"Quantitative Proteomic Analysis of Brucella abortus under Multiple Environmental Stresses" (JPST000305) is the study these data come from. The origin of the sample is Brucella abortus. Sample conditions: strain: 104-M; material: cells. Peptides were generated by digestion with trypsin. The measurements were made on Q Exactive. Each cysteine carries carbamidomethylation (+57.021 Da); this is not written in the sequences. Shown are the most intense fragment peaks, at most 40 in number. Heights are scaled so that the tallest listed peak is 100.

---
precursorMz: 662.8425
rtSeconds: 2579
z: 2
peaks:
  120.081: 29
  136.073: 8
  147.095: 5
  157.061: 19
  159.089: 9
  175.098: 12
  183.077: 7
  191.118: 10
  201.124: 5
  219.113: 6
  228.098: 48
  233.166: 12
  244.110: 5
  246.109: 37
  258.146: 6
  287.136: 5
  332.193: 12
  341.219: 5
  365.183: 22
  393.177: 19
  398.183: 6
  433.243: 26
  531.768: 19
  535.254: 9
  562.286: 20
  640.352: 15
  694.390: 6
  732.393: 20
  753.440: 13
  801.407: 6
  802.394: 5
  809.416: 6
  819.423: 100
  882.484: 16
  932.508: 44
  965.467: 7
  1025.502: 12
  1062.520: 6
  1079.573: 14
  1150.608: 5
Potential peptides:
1. SSAFISAVETGQK (almost certain)
Chemical formula: C57H93N15O21
Calculated monoisotopic mass: 1323.6670 Da
Precursor mass error: +2.6 ppm
Intensity explained: 72%
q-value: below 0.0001
Source protein: HTH cro/C1-type domain-containing protein (BruAb1_0263, Q57FB6)
Location: 30-42
Order not fixed by the main ion series: A7-V8, G11-K13
Interpreted peaks: 120.081 is immonium F, 157.061 is b2-H2O, 191.118 is internal AF-CO, 201.124 is internal IS, 219.113 is internal AF, 228.098 is b3-H2O, 246.109 is b3, 258.146 is y2-NH3, 287.136 is internal TGQ, 332.193 is y3, 365.183 is a4, 393.177 is b4, 433.243 is y4, 562.286 is y5, 732.393 is y7, 801.407 is y8-H2O, 802.394 is y8-NH3, 819.423 is y8, 932.508 is y9, 1079.573 is y10, 1150.608 is y11